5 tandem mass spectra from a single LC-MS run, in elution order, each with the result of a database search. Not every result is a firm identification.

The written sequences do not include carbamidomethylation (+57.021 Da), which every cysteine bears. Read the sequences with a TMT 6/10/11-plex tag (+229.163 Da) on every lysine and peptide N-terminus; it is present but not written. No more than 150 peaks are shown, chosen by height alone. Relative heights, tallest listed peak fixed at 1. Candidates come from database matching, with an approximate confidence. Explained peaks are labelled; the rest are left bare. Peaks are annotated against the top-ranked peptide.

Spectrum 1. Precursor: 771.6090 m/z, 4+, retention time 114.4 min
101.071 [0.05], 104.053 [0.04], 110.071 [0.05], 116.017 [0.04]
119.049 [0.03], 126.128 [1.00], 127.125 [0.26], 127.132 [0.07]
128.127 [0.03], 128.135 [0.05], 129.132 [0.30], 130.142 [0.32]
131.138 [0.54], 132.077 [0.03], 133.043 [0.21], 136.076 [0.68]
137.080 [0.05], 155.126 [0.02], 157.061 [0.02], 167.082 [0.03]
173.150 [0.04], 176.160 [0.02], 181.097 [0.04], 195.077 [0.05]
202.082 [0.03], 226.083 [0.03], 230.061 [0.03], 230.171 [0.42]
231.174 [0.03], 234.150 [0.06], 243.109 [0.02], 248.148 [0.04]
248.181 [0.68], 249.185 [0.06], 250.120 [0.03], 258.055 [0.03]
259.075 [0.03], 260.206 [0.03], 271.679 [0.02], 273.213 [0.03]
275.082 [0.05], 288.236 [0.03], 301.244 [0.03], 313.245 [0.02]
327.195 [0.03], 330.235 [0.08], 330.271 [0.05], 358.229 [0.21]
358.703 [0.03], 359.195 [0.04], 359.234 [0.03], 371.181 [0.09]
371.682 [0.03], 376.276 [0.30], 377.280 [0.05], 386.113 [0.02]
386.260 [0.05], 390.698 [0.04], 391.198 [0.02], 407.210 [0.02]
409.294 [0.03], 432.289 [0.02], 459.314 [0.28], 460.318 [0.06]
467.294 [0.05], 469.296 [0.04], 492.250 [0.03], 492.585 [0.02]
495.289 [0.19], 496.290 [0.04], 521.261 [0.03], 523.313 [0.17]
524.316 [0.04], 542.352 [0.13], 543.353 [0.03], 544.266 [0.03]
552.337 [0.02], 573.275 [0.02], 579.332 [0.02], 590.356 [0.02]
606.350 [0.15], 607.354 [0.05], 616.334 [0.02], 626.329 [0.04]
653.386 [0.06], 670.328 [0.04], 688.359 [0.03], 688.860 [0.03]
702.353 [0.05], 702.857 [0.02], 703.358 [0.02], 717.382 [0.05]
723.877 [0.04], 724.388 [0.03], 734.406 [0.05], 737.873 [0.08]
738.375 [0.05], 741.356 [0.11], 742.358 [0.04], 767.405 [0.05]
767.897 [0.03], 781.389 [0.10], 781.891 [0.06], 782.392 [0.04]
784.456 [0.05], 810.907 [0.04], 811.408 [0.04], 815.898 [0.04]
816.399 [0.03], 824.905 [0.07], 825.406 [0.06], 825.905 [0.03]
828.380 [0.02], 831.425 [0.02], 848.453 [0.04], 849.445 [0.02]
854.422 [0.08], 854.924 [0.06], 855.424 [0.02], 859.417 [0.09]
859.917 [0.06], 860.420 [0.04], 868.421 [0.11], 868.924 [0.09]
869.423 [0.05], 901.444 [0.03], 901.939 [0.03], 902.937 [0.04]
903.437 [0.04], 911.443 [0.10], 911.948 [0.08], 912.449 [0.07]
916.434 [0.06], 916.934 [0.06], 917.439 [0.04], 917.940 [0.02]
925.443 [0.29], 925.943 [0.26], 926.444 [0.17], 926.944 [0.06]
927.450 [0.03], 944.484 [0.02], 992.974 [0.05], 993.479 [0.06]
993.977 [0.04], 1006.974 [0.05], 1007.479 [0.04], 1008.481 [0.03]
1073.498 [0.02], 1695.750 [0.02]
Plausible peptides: none found
Measured neutral mass: 3082.407 Da

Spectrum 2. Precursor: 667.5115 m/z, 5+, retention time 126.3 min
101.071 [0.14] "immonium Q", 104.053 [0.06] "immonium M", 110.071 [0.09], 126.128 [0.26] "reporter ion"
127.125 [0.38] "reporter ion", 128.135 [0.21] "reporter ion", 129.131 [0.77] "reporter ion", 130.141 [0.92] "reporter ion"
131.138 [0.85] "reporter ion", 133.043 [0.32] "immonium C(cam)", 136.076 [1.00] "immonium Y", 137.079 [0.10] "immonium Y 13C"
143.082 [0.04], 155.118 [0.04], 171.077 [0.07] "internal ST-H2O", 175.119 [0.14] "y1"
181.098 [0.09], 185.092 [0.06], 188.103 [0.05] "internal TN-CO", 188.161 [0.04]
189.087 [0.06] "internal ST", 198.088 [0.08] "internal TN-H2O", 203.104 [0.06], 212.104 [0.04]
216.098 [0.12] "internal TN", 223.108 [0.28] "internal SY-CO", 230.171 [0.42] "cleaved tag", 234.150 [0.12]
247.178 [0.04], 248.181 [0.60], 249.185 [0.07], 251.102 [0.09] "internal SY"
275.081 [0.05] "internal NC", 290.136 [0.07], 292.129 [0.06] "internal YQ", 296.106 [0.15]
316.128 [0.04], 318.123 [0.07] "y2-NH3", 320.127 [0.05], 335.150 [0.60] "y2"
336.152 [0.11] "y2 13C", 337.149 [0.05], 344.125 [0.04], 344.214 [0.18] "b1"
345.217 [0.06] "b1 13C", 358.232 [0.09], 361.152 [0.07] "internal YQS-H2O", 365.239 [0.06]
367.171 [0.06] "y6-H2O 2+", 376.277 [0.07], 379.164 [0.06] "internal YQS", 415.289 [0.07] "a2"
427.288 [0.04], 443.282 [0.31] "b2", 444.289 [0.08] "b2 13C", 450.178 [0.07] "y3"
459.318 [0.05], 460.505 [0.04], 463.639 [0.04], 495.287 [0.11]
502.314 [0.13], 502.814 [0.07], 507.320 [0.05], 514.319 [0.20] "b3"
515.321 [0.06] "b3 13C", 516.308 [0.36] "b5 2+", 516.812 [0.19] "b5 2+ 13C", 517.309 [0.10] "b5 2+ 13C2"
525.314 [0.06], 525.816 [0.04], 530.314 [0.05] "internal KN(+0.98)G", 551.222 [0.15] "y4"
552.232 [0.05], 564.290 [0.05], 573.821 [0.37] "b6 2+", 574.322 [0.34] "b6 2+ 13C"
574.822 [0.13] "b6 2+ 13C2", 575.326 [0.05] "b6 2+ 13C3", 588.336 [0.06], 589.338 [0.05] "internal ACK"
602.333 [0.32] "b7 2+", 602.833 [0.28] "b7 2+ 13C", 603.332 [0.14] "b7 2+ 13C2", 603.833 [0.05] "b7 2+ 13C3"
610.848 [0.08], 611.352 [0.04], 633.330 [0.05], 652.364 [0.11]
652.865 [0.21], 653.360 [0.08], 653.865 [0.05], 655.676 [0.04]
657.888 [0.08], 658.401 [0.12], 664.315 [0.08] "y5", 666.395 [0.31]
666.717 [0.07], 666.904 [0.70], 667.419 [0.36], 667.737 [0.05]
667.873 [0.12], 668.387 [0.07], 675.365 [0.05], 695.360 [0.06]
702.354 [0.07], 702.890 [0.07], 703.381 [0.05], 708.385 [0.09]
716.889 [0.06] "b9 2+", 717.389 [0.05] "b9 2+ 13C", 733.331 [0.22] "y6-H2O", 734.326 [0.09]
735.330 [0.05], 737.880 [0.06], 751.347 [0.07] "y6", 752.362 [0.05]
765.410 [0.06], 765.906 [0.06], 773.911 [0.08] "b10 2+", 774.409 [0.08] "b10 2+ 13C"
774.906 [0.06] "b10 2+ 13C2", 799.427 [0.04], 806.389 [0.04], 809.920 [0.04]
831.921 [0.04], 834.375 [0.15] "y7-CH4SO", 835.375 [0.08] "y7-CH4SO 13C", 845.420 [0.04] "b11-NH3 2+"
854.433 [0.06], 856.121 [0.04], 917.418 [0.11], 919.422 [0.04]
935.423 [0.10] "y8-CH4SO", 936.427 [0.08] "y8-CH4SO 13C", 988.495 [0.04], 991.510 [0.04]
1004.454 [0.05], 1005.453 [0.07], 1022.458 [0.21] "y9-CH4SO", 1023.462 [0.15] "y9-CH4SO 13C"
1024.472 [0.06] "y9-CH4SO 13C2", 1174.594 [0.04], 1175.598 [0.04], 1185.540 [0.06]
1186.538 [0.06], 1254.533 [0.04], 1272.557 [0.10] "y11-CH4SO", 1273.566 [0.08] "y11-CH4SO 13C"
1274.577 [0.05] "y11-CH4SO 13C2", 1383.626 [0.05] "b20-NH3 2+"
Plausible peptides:
1. NVACKN(+0.98)GQTNCYQSYSTM(+15.99)SITDCR (highly likely, 90%)
Formula: C129[13C]8H219N37[15N]2O49S4
Calculated mass: 3332.4936 Da
Share of listed intensity explained: 65%
Measured neutral mass: 3332.521 Da
Stretches of unproven order: C4-K5, Q8-T9, C11-M18

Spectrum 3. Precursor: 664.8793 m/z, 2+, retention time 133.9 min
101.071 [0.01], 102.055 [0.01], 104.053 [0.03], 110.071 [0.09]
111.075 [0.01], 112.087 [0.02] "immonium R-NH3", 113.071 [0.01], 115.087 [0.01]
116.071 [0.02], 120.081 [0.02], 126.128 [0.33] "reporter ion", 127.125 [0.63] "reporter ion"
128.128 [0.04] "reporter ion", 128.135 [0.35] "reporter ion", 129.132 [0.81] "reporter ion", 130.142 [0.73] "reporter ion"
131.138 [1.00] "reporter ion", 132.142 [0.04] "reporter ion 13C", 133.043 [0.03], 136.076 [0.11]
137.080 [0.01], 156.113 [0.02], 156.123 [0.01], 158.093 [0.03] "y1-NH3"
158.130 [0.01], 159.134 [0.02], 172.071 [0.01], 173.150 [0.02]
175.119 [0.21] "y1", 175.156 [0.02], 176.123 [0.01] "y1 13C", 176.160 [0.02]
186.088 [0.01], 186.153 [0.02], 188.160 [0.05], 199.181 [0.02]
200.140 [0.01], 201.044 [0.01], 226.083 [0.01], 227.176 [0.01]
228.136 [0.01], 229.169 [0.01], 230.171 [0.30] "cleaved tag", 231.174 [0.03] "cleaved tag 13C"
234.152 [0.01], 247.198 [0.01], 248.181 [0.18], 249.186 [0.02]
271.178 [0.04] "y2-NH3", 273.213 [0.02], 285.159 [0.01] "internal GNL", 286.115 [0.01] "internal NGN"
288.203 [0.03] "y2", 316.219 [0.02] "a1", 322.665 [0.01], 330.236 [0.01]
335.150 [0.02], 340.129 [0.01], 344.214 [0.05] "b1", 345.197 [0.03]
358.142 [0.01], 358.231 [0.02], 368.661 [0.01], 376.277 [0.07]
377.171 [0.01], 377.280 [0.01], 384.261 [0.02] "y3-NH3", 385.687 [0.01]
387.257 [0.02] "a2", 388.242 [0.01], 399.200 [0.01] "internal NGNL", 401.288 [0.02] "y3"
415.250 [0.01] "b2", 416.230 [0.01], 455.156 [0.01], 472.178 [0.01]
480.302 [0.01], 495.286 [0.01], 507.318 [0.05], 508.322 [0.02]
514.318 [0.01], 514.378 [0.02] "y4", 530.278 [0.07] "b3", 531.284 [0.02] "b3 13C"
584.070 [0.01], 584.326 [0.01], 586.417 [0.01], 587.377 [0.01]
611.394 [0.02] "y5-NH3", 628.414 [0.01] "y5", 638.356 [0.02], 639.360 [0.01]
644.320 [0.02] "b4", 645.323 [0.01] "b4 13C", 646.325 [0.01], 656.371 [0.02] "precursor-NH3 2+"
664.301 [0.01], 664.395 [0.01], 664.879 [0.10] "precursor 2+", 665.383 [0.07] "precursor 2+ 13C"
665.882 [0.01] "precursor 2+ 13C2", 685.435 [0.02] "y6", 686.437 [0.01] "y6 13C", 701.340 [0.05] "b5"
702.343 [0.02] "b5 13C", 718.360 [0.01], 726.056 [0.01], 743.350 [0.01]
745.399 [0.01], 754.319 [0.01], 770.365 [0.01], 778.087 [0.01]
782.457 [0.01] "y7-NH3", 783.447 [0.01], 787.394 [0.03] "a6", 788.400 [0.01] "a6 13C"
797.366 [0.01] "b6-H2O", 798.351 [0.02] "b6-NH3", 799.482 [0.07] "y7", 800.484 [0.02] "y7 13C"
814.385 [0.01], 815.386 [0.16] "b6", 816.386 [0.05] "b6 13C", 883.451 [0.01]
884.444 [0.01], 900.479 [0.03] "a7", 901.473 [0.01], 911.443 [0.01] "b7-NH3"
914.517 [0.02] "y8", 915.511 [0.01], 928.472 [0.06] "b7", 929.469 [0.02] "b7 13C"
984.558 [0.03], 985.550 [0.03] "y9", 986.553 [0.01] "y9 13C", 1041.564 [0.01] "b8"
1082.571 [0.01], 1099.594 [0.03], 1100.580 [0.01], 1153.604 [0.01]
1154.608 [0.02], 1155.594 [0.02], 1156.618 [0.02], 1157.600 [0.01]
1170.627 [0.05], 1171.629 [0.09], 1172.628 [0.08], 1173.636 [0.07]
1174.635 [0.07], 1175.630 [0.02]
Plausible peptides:
1. NAN(+0.98)NGNLLLR (almost certain, 98%)
Formula: C53[13C]4H98N17[15N]O18
Calculated mass: 1327.7411 Da
Share of listed intensity explained: 75%
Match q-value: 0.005
Measured neutral mass: 1327.744 Da
Stretches of unproven order: none

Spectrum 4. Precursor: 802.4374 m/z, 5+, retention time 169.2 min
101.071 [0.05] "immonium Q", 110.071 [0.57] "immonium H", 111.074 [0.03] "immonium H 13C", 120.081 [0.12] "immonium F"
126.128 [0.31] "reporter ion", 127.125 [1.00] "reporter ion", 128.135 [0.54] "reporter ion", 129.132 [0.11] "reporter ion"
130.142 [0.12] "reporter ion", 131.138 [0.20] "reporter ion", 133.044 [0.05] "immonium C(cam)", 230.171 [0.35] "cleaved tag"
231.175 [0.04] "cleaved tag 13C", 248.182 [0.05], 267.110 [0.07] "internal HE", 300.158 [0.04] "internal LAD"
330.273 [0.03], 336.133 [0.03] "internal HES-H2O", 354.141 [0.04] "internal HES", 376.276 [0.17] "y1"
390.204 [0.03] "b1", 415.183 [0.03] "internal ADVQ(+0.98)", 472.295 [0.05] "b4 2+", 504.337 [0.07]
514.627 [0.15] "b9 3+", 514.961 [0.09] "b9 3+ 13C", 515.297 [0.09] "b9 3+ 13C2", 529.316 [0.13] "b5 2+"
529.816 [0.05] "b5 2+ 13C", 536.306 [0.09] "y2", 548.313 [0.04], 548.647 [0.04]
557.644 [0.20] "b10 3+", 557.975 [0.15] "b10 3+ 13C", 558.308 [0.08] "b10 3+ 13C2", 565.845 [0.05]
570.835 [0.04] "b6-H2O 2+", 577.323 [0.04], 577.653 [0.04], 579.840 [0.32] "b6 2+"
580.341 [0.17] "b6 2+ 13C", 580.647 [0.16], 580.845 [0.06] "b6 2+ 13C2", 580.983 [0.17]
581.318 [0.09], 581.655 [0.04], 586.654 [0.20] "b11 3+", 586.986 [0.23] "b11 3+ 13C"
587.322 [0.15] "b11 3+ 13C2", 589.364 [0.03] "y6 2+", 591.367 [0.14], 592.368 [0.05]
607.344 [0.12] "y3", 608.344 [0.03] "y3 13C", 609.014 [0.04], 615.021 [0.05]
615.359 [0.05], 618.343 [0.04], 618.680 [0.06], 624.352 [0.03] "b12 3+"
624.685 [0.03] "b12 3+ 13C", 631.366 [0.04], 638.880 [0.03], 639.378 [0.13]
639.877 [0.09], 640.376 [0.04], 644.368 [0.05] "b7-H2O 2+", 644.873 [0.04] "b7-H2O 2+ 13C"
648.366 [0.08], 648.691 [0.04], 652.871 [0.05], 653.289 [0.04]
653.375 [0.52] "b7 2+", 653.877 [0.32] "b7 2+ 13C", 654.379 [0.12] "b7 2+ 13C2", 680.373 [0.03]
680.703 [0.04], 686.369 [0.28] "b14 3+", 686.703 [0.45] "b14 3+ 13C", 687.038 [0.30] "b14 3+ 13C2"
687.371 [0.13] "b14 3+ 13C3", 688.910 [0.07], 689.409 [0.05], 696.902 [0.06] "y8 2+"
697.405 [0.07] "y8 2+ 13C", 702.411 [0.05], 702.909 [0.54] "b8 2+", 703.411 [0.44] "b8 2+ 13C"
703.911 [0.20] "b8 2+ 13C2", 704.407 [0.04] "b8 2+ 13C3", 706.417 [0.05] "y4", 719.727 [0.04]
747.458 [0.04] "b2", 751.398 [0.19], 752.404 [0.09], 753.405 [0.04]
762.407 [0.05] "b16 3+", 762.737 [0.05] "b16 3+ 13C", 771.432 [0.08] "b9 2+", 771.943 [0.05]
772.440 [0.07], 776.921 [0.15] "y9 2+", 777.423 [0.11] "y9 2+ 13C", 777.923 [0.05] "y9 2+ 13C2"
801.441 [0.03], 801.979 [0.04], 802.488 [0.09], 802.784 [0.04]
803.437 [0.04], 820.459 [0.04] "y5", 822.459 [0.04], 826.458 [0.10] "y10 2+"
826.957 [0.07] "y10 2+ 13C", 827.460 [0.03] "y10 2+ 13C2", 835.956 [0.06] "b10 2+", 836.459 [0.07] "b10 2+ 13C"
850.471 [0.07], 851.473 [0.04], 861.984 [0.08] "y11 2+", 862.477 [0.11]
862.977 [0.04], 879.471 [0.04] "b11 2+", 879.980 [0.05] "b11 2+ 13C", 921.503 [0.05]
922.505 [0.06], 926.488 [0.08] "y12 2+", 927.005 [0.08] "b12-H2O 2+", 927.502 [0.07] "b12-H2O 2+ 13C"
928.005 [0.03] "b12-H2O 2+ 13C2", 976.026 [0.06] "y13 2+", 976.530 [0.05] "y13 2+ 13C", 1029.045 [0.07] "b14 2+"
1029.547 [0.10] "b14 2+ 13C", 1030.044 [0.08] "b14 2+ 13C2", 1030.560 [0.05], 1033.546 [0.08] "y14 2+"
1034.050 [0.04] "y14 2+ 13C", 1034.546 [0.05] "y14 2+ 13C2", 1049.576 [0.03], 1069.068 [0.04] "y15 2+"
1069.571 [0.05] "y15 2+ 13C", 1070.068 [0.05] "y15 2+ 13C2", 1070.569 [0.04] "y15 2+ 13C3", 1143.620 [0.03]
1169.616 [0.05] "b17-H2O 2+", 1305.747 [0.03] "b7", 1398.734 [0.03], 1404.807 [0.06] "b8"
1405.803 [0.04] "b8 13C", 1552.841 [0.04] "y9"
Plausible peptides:
1. CKPVNTFVHESLADVQ(+0.98)AVCSQKNVACK at M+1 (about even, 50%)
2. CKPVNTFVHESLADVQAVCSQKNVACK at M+2 (less likely, 35%)
A deamidated peptide is hard to tell from a heavier isotope of the unmodified one.
Measured neutral mass: 4007.151 Da (M+1 peak)

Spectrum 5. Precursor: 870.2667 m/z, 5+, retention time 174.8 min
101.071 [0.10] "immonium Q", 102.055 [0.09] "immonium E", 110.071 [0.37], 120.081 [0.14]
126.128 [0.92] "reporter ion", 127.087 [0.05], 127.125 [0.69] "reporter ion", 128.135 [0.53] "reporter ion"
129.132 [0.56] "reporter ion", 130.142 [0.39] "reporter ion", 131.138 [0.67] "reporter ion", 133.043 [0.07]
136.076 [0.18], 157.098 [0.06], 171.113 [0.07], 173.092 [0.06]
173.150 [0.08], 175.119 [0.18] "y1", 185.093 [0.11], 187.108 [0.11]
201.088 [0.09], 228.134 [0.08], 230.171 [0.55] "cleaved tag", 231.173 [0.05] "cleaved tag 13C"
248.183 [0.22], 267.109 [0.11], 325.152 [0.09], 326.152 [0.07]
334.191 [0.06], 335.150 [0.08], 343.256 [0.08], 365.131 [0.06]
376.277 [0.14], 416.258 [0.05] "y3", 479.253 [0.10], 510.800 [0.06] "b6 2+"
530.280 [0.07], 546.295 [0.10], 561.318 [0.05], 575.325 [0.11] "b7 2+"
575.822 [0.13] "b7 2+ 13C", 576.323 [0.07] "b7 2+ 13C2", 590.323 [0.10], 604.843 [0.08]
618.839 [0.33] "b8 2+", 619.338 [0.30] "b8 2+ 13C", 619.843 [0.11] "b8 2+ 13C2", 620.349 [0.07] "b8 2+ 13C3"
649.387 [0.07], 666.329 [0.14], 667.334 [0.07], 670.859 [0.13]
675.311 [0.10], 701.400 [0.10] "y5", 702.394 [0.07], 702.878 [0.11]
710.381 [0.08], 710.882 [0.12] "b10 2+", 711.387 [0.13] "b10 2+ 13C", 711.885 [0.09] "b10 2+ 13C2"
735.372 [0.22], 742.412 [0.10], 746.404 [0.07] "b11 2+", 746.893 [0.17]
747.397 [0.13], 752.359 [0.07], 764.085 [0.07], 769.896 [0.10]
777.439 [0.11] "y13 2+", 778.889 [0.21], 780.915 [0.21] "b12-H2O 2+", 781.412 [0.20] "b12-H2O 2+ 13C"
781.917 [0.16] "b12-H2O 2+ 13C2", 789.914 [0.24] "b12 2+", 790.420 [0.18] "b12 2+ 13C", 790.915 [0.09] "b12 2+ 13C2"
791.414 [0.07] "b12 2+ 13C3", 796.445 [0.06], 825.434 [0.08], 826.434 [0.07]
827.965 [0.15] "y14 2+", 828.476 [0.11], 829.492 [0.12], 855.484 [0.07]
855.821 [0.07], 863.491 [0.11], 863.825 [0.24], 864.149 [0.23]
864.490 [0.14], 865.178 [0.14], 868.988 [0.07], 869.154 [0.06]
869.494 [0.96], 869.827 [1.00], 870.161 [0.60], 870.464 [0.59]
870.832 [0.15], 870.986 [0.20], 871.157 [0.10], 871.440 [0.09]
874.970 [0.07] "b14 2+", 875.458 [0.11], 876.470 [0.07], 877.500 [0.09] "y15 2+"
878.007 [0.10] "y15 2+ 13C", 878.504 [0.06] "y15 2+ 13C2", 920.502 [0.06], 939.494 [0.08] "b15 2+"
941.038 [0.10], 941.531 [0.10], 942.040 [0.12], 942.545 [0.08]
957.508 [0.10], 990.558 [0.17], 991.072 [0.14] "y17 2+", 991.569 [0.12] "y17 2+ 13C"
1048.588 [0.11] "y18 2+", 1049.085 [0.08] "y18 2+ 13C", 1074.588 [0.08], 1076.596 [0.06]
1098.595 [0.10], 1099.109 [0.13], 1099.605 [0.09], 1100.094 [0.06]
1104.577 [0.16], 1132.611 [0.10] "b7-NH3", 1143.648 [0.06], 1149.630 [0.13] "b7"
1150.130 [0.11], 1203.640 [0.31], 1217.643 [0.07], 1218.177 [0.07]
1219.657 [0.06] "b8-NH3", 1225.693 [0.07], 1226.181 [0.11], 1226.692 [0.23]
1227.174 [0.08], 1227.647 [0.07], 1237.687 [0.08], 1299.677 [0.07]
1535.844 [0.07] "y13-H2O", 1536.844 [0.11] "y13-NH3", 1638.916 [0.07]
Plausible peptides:
1. MKGSASESPSASVAEATTTDVQVTPTALLQ(+0.98)LDREQIR (about even, 40%)
2. MKGSASESPSASVAEATTTDVQVTPTALLQLDREQ(+0.98)IR (less likely, 25%)
3. MKGSASESPSASVAEATTTDVQVTPTALLQLDREQIR at M+1 (less likely, 20%)
A deamidated peptide is hard to tell from a heavier isotope of the unmodified one.
Measured neutral mass: 4346.297 Da

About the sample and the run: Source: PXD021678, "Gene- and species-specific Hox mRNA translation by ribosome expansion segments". Species of origin: Mus musculus. Sample details: strain: C3H/10T1/2; material: cell lysate; extract: 4xS1m aptamer RNA pulldown, RNase A eluate. The protease used was trypsin. Instrument: LTQ Orbitrap Elite; fragmentation: HCD.